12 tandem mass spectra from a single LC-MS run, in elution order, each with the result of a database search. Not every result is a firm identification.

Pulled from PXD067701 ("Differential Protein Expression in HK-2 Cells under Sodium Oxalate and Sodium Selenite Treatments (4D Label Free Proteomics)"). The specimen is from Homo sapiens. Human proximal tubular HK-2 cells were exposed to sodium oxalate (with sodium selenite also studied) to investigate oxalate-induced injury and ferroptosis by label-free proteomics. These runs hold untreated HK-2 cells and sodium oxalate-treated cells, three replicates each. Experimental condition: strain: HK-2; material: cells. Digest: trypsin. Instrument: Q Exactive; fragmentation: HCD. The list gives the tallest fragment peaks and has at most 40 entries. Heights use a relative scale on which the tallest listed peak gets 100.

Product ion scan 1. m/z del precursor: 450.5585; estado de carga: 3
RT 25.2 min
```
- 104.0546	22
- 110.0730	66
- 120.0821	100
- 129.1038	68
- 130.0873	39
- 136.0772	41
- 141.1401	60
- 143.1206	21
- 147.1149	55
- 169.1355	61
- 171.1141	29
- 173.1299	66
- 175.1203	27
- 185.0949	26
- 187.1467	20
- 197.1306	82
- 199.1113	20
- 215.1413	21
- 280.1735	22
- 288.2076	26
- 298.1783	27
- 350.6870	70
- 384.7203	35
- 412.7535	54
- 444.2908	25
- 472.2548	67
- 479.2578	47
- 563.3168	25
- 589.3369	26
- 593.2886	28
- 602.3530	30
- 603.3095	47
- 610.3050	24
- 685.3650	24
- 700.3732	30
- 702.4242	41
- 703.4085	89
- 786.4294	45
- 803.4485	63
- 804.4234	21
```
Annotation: y1 at 147.11 | y4 at 479.26 | y5 at 610.31 | b5 at 593.29 | y1-H2O at 129.10 | y1-NH3 at 130.09 | imm(M) at 104.05 | imm(H) at 110.07 | imm(F) at 120.08
Call: HLNNNFMFGQK
Est. probability: 75%
Other possibilities: nothing close
Precursor neutral mass: 1348.654 Da

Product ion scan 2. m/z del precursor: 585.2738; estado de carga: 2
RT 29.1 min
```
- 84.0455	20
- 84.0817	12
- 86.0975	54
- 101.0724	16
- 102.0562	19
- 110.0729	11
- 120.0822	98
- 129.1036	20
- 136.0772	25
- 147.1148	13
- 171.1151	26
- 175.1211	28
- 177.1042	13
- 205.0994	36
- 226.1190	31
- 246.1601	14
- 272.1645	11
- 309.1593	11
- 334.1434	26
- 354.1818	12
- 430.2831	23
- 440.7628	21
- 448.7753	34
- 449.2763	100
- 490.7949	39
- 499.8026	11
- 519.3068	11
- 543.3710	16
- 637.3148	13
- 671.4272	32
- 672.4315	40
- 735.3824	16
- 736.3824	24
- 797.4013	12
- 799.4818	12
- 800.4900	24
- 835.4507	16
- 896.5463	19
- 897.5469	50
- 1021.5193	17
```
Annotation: y1 at 175.12 | y6 at 797.40 | a1 at 102.06 | imm(E-H2O) at 84.05 | imm(Q) at 101.07 | imm(F) at 120.08
Call: EDQAEQFFR
Est. probability: 25%
Other possibilities: nothing close
Precursor neutral mass: 1168.533 Da

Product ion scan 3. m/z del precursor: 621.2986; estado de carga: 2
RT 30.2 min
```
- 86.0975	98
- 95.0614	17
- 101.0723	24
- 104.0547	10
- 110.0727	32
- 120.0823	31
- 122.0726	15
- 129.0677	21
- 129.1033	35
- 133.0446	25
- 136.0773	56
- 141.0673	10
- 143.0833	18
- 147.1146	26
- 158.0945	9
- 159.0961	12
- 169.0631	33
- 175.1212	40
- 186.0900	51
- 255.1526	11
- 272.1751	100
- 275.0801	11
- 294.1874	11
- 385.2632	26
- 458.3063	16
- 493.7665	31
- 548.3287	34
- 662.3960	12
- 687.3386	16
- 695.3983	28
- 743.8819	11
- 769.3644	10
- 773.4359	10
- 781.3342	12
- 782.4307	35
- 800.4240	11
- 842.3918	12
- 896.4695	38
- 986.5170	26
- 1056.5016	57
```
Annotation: y1 at 175.12 | y2 at 272.18 | y3 at 385.26 | y4 at 548.33 | y5 at 695.40 | y6 at 782.43 | y7 at 896.47 | y8 at 1056.50 | b2 at 186.09 | y2-NH3 at 255.15 | b2-NH3 at 169.06 | a2 at 158.09 | imm(L/I) at 86.10 | imm(Q) at 101.07 | imm(F) at 120.08 | imm(C(cam)) at 133.04 | imm(Y) at 136.08
Call: GQC[Carbamidomethyl]NSFYIPR
Est. probability: 99%
Other possibilities: nothing close
Chemical formula: C54H80N16O16S | Precursor neutral mass: 1240.583 Da | Termini: one end was not made by the enzyme

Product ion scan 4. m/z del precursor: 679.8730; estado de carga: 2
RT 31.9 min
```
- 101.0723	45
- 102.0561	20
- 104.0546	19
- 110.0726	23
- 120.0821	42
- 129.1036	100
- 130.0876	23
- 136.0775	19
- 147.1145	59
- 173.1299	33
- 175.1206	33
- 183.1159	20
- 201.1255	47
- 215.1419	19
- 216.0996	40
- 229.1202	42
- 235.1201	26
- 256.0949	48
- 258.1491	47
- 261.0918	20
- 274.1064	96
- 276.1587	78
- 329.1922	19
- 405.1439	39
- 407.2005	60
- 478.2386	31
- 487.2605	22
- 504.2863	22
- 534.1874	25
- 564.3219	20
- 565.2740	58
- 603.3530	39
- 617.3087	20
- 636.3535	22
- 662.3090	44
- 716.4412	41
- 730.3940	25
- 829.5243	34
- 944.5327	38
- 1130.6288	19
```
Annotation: y1 at 147.11 | y4 at 504.29 | y5 at 603.35 | y6 at 716.44 | y7 at 829.52 | y10 at 1130.63 | b2 at 229.12 | y1-H2O at 129.10 | y1-NH3 at 130.09 | y4-NH3 at 487.26 | a2 at 201.13 | imm(Q) at 101.07 | imm(E) at 102.06
Call: LDDGELLVQQTK
Est. probability: 99%
Other possibilities: nothing close
Chemical formula: C58H99N15O22 | Organism: Homo sapiens | Precursor neutral mass: 1357.731 Da | Termini: one end was not made by the enzyme

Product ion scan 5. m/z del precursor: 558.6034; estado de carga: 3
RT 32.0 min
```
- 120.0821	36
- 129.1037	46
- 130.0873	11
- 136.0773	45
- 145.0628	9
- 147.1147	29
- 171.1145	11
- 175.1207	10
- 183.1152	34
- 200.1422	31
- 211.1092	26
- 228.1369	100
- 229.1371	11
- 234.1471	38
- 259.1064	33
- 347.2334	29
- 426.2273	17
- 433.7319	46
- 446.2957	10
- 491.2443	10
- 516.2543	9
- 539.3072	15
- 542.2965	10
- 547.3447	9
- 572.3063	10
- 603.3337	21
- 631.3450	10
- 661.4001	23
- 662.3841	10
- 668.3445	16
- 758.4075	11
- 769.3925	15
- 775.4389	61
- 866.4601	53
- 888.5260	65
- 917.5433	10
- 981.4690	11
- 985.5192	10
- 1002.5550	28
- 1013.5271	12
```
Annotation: y1 at 175.12 | y3 at 426.23 | y4 at 539.31 | y5 at 668.34 | y6 at 769.39 | y7 at 866.46 | y7++ at 433.73 | y8 at 981.47 | y8++ at 491.24 | b2 at 145.06 | b3 at 259.11 | imm(F) at 120.08
Call: SGNMGVFDPTEIHNR
Est. probability: 99%
Other possibilities: nothing close
Chemical formula: C70H108N22O24S | Organism: Homo sapiens | Precursor neutral mass: 1672.788 Da | Termini: one end was not made by the enzyme

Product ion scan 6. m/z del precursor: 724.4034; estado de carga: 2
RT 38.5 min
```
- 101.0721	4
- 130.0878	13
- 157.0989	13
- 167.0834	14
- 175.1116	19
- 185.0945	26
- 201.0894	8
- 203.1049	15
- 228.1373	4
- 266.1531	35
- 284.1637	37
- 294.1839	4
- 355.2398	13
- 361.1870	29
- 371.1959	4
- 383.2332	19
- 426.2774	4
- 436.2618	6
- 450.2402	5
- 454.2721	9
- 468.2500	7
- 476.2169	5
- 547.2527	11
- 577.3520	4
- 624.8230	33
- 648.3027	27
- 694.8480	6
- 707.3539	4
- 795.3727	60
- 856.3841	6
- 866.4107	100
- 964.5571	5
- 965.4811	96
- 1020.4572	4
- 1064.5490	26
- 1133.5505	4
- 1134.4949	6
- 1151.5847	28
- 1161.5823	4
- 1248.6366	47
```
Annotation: -
Call: unknown
Precursor neutral mass: 1446.792 Da

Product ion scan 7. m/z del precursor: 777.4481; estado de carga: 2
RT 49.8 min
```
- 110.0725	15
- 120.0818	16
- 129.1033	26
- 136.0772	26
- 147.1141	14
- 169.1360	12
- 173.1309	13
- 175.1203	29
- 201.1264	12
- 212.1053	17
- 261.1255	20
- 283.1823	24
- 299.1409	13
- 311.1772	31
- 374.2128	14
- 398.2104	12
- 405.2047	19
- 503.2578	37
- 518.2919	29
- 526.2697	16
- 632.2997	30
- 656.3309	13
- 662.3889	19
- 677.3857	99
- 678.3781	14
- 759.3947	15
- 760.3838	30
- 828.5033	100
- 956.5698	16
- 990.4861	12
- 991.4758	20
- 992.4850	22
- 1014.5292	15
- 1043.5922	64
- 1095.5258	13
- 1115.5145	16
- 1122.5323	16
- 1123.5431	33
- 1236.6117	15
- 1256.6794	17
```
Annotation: y1 at 175.12 | y8 at 828.50 | y9 at 956.57 | y10 at 1043.59 | y14++ at 677.39 | b2 at 201.13 | a2 at 173.13 | int(PGG) at 212.11 | int(SPGG) at 299.14 | int(PGGV) at 311.18 | int(PGGVS) at 398.21 | int(PGGVSQ) at 526.27
Call: LSPGGVSQPLTASLAR
Est. probability: 90%
Other possibilities: nothing close
Chemical formula: C67H116N20O22 | Organism: Homo sapiens | Precursor neutral mass: 1552.882 Da | Termini: one end was not made by the enzyme

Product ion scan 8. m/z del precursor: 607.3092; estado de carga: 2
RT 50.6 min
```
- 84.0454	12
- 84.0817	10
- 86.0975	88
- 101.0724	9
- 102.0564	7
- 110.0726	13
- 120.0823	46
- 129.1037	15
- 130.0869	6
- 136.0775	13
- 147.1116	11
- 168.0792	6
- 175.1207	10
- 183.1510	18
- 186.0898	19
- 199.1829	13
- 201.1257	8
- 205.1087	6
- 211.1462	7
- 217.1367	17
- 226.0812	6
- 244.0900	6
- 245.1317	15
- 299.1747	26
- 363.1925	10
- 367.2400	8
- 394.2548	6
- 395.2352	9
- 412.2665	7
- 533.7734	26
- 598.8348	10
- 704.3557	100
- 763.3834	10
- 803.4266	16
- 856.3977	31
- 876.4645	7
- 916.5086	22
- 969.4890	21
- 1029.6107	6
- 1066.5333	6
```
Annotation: y3 at 363.19 | y7 at 856.40 | y8 at 969.49 | y9 at 1066.53 | y9++ at 533.77 | b2 at 245.13 | y1-H2O at 129.10 | y1-NH3 at 130.09 | a2 at 217.14 | int(PI-CO) at 183.15 | int(PI) at 211.15 | int(PIGC[Carbamidomethyl]YI) at 704.36 | imm(K-NH3) at 84.08 | imm(L/I) at 86.10 | imm(F) at 120.08 | imm(Y) at 136.08
Call: FPIGC[Carbamidomethyl]YITDK
Est. probability: 99%
Other possibilities: nothing close
Chemical formula: C56H84N12O16S | Organism: Homo sapiens | Precursor neutral mass: 1212.604 Da | Termini: one end was not made by the enzyme

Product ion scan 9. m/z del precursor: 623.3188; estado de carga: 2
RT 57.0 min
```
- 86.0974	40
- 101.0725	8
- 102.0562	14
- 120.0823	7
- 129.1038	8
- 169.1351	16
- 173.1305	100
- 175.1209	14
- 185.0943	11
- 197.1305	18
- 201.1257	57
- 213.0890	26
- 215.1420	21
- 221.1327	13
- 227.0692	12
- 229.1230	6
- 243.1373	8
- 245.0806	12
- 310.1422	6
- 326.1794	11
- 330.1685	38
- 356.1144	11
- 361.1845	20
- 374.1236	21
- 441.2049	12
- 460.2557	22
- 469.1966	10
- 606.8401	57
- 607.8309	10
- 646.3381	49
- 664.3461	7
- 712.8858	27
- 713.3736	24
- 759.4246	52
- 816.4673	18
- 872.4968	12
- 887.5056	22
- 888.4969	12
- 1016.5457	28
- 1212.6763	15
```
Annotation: y1 at 175.12 | y3 at 361.18 | y4 at 460.26 | y5 at 646.34 | y6 at 759.42 | b2 at 245.08 | b3 at 374.12 | b2-H2O at 227.07 | b3-H2O at 356.11 | b4-H2O at 469.20 | a1 at 102.06 | imm(L/I) at 86.10
Call: EDEILWVGER
Est. probability: 99%
Other possibilities: nothing close
Chemical formula: C55H84N14O19 | Organism: Homo sapiens | Precursor neutral mass: 1244.623 Da | Termini: one end was not made by the enzyme

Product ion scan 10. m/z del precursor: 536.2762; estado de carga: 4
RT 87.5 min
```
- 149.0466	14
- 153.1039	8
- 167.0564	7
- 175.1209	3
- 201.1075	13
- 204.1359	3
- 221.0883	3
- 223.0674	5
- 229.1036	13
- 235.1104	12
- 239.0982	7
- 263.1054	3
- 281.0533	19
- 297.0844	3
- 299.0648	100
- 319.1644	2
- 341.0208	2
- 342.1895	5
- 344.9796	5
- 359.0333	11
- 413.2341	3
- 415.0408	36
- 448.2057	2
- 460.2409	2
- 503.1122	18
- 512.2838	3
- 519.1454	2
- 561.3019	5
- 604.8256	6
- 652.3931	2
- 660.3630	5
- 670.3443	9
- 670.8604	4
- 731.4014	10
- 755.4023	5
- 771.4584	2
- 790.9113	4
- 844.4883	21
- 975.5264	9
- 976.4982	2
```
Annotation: y1 at 175.12 | y5 at 652.39 | y8++ at 512.28 | y10++ at 604.83 | y11++ at 670.34 | y13++ at 755.40 | y14++ at 790.91 | b2 at 263.11 | a2 at 235.11
Call: DFLGEAGIMGQFSHHNIIR
Est. probability: 90%
Other possibilities: nothing close
Chemical formula: C95H144N28O27S | Organism: Homo sapiens | Precursor neutral mass: 2141.076 Da | Termini: one end was not made by the enzyme

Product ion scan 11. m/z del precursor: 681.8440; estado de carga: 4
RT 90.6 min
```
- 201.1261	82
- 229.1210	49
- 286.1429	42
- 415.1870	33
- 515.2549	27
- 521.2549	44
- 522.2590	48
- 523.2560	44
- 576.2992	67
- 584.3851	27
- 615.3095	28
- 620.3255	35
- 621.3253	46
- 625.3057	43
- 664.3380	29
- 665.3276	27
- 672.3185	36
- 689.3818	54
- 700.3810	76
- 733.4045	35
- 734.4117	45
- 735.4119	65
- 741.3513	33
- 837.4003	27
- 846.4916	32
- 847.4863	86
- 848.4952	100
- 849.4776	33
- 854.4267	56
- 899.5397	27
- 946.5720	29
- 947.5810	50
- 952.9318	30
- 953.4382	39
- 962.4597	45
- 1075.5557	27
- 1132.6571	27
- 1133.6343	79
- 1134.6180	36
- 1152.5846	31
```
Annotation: y4 at 576.30 | y5 at 689.38 | b2 at 201.13 | y16-NH3++ at 962.46 | b6-H2O at 665.33 | b17-H2O++ at 952.93 | b17-H2O++ isotope at 953.44
Call: LSFTHPTSFHSAETYESLLQC[Carbamidomethyl]LR
Est. probability: 50%
Other possibilities: nothing close
Precursor neutral mass: 2723.347 Da

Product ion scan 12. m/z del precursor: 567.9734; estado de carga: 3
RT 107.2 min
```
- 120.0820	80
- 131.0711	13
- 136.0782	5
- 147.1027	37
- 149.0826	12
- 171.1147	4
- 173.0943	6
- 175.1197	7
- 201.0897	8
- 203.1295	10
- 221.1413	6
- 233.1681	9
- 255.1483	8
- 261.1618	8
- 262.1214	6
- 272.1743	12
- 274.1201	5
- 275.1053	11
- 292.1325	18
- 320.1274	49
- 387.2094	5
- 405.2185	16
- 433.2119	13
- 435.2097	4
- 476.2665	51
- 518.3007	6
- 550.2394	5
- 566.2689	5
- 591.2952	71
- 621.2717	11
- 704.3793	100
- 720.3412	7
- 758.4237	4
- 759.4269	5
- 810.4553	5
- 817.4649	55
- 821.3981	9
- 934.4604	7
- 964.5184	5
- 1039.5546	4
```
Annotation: y1 at 175.12 | y3 at 435.21 | y4 at 550.24 | y5 at 621.27 | y6 at 720.34 | y7 at 821.40 | y8 at 934.46 | b2 at 201.09 | a2 at 173.09
Call: AEIAVNAVLTVADMER
Est. probability: 85%
Other possibilities: nothing close
Chemical formula: C72H124N20O25S | Organism: Homo sapiens | Precursor neutral mass: 1700.898 Da | Termini: one end was not made by the enzyme